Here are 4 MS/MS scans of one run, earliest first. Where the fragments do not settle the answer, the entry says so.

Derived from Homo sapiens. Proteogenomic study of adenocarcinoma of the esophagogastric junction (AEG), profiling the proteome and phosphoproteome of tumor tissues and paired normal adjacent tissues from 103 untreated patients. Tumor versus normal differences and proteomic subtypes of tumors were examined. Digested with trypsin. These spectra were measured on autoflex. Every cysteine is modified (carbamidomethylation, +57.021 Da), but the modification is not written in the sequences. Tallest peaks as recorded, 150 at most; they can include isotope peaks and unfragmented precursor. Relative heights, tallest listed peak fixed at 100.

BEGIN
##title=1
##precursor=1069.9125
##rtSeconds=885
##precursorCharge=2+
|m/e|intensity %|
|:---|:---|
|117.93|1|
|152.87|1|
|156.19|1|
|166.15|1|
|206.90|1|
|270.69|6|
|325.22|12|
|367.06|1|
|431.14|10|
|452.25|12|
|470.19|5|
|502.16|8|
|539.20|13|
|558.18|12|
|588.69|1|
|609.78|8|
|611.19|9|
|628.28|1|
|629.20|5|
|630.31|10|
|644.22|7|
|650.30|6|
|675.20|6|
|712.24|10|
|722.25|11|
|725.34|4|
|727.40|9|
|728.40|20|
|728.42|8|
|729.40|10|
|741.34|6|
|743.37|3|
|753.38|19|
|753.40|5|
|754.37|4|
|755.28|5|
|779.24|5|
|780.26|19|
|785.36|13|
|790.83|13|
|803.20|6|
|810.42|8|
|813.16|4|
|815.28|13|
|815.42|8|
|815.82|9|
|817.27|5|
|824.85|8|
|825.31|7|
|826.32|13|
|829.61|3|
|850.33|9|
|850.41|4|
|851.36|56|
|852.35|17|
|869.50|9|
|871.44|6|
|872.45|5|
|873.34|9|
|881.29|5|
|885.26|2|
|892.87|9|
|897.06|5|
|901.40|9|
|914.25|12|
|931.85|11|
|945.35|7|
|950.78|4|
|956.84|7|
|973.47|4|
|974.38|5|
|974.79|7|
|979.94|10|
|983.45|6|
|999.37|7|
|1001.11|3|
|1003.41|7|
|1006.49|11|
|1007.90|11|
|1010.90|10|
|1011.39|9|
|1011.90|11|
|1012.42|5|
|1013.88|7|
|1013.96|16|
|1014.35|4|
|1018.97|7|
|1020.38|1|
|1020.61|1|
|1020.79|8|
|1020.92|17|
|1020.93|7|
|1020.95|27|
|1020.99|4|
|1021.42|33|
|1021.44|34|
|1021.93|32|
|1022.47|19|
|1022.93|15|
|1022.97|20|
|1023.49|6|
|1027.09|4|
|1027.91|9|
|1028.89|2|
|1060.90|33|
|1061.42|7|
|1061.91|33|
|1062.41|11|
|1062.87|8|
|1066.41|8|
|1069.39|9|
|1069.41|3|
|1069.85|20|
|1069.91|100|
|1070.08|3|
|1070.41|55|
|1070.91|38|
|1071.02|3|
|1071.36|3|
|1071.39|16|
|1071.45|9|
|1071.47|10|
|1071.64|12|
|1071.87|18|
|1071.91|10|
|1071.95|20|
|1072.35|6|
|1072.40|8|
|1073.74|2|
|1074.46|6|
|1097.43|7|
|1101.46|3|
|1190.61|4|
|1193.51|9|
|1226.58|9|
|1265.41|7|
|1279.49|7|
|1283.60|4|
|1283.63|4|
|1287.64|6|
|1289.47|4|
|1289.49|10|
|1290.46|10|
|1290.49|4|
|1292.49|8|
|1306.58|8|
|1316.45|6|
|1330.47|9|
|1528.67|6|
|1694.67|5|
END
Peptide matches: {"EAEDDDT(+79.97)GPEEGSPPKEEK": "90%"}
Elemental formula: C83H128N21O43P
Calculated mass: 2137.8212 Da
Residues the ladder does not order: E1-D4, P9-E11, G12-S13, P14-K19
Assignments: 1069.91 [p++]; 1070.41 [p++ isotope]; 1070.91 [p++ 2nd isotope]; 1060.90 [p-H2O++]; 815.28 [b(8)-H3PO4]; 727.40 [y(6)]; 1226.58 [y(11)]; 1020.93 [p-H3PO4++]; 1061.42 [p-NH3++]; 871.44 [y(8)]; 983.45 [y(9)-NH3]; 675.20 [b(6)]; 741.34 [y(14)-H3PO4++]; 872.45 [y(8) isotope]; 1694.67 [y(15)]; 1283.60 [y(12)]

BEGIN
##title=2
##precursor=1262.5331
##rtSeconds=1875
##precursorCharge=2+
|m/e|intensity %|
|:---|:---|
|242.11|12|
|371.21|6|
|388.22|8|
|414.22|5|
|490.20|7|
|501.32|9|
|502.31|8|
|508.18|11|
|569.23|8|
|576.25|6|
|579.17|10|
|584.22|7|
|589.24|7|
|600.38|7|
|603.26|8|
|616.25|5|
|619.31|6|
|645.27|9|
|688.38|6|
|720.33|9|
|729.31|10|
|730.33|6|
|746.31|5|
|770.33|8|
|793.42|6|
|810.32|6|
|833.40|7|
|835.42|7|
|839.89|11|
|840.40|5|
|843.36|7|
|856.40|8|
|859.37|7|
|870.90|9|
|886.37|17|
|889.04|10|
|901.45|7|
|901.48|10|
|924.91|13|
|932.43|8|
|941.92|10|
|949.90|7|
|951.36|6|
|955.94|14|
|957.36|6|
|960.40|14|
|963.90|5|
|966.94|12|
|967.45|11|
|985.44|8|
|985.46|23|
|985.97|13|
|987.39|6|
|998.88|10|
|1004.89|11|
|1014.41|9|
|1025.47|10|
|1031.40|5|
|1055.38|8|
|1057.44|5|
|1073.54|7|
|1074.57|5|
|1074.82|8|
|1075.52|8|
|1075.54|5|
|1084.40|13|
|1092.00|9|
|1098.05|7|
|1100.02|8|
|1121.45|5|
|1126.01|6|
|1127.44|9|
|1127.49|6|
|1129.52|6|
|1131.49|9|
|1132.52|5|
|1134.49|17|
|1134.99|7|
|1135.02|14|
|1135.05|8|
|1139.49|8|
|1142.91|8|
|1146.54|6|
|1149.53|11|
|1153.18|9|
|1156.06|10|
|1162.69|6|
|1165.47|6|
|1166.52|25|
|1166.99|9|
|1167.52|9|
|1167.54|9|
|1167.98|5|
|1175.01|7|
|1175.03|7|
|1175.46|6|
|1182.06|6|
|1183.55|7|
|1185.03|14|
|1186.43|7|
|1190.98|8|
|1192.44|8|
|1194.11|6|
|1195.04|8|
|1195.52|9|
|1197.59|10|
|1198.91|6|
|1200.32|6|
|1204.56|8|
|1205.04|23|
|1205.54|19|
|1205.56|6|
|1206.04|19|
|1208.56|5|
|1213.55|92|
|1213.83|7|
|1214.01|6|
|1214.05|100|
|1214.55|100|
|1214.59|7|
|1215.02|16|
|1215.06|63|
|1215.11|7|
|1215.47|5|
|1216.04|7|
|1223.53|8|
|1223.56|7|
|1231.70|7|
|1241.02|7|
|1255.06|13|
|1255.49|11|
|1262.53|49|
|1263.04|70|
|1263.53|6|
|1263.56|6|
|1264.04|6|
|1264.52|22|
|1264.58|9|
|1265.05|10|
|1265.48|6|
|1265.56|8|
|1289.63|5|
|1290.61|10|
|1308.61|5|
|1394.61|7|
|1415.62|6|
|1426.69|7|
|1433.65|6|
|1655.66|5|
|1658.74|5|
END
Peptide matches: {"S(+79.97)ASTESGFHNHTDTAEGDVIAAAR": "85%"}
Elemental formula: C100H155N32O43P
Calculated mass: 2523.0663 Da
Residues the ladder does not order: S1-S3, T4-N10, T12-D13, T14-A15, E16-D18, V19-I20
Assignments: 1214.55 [p-H3PO4++ 2nd isotope]; 1214.05 [p-H3PO4++ isotope]; 1213.55 [p-H3PO4++]; 1263.04 [p++ isotope]; 1215.06 [p-H3PO4++ 3rd isotope]; 1262.53 [p++]; 1134.49 [y(22)-H2O++]; 886.37 [b(9)-H3PO4]; 1135.02 [y(22)-NH3++]; 901.48 [y(9)]; 1166.99 [b(23)-NH3++]; 388.22 [y(4)]; 932.43 [y(18)-H2O++]; 1100.02 [y(21)++]; 1134.99 [y(22)-H2O++ isotope]; 1426.69 [y(14)]; 600.38 [y(6)]; 1073.54 [y(11)]; 1175.46 [b(23)++]; 1263.53 [p++ 2nd isotope]; 371.21 [y(4)-NH3]; 1264.04 [p++ 3rd isotope]; 1289.63 [y(13)]

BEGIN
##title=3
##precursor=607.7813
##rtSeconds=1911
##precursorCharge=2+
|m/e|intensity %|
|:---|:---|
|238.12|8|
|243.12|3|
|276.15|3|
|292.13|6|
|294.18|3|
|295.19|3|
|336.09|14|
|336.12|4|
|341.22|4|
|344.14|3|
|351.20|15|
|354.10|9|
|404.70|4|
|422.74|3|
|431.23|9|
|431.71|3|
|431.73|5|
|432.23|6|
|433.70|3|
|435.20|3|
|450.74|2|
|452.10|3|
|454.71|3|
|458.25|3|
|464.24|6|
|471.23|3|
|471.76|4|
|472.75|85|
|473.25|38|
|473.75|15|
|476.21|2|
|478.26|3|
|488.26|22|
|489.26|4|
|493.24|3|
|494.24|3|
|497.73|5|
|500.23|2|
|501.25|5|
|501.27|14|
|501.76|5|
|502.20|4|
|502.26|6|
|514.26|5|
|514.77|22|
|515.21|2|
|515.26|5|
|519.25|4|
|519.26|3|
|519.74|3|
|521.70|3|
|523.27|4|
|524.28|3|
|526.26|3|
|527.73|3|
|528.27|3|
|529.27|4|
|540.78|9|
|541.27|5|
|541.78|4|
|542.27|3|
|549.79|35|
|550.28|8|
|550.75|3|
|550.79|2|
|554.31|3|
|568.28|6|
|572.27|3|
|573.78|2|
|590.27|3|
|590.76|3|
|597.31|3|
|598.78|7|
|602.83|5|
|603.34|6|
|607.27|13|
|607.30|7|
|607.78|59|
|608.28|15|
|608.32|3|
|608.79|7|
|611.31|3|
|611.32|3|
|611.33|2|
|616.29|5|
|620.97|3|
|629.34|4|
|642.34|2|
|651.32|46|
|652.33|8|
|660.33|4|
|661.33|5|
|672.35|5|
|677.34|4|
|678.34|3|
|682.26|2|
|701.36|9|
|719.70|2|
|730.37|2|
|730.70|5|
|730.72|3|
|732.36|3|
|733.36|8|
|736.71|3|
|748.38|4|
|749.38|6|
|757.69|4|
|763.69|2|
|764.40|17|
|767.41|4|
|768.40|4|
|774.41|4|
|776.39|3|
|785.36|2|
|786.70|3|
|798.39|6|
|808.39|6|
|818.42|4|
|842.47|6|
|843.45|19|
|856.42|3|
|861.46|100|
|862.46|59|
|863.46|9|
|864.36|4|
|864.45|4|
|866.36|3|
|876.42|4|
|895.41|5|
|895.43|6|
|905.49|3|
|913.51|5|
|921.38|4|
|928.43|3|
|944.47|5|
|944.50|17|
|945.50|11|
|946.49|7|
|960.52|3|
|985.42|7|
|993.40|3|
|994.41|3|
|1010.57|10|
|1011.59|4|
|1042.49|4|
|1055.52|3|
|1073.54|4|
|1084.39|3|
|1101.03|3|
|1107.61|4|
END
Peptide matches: {"ATT(+79.97)PLYHGFK": "99%"}
Elemental formula: C54H80N13O17P
Calculated mass: 1213.5533 Da
Residues the ladder does not order: T2-T3, F9-K10
Assignments: 861.46 [y(7)]; 472.75 [y(8)-H3PO4++]; 607.78 [p++]; 862.46 [y(7) isotope]; 651.32 [y(5)]; 473.25 [y(8)-H3PO4++ isotope]; 488.26 [y(4)]; 944.50 [y(8)-H3PO4]; 764.40 [y(6)]; 608.28 [p++ isotope]; 351.20 [y(3)]; 473.75 [y(8)-H3PO4++ 2nd isotope]; 336.09 [b(3)-H2O]; 945.50 [y(8)-H3PO4 isotope]; 354.10 [b(3)]; 863.46 [y(7) 2nd isotope]; 431.23 [y(7)++]; 652.33 [y(5) isotope]; 598.78 [p-H2O++]; 568.28 [int. PLYHG]; 431.73 [y(7)++ isotope]; 921.38 [b(8)]; 523.27 [y(9)-H3PO4++]; 864.36 [b(7)]; 572.27 [y(9)++]; 471.23 [y(4)-NH3]; 294.18 [y(2)]

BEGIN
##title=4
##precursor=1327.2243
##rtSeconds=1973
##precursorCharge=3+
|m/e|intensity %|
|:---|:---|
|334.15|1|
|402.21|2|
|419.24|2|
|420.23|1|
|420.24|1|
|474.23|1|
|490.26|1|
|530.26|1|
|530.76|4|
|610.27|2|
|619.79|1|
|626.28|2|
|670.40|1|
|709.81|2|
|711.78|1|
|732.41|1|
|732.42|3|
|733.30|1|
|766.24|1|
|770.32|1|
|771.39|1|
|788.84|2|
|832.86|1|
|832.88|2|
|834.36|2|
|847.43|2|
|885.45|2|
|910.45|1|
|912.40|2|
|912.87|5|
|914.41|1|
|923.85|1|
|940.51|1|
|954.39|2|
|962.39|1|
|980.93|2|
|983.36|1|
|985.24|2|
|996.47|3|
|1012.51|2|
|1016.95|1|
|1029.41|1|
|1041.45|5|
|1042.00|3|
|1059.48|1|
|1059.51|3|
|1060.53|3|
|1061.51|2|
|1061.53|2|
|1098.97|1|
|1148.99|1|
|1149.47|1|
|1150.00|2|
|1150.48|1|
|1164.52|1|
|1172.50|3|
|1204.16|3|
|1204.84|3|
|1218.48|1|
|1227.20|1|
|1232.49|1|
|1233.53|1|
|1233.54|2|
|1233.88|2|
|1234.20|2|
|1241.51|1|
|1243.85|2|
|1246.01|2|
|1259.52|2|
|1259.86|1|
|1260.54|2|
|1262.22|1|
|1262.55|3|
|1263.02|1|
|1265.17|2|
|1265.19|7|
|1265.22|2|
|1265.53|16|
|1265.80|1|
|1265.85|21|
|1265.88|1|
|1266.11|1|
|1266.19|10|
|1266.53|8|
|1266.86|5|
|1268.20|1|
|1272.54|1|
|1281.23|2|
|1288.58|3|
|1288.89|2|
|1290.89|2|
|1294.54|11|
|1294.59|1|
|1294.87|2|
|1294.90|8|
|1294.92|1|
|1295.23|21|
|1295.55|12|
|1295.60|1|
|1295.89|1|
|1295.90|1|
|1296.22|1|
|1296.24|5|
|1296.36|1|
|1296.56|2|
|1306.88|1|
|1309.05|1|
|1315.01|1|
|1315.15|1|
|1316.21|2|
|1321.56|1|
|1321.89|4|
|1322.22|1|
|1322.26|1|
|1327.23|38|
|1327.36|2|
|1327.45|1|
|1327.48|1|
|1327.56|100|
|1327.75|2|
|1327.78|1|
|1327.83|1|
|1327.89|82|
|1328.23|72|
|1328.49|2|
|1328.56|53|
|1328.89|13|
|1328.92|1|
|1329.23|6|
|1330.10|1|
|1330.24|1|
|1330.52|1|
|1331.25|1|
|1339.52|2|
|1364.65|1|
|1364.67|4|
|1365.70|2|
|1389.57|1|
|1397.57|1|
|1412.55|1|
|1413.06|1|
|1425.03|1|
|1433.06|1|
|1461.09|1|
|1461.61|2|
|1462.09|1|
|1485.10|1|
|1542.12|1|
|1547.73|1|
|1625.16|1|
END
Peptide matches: {"VSPS(+79.97)PSQESLSSSKSDTDTGVCSGTDEDPDDKNAPFR": "15%", "VS(+79.97)PSPSQESLSSSKSDTDTGVCSGTDEDPDDKNAPFR": "10%", "VSPSPSQES(+79.97)LSSSKSDTDTGVCSGTDEDPDDKNAPFR": "5%", "VSPSPSQESLSSS(+79.97)KSDTDTGVCSGTDEDPDDKNAPFR": "5%"}
Assignments under the best match: 1294.54 [p-H3PO4+++]; 1059.51 [y(9)]; 732.42 [y(6)]; 788.84 [y(14)++]; 847.43 [y(7)]; 419.24 [y(3)]; 1461.61 [b(28)++ isotope]; 709.81 [y(12)++]; 1150.00 [b(22)-H2O++]; 402.21 [y(3)-NH3]; 1272.54 [b(25)-H2O++]; 1461.09 [b(28)++]; 1150.48 [b(22)-NH3++]; 1241.51 [y(23)-NH3++]; 1321.56 [p-NH3+++]; 1029.41 [b(20)++]; 530.26 [y(9)++]; 1148.99 [y(21)++]; 1330.52 [b(26)-NH3++]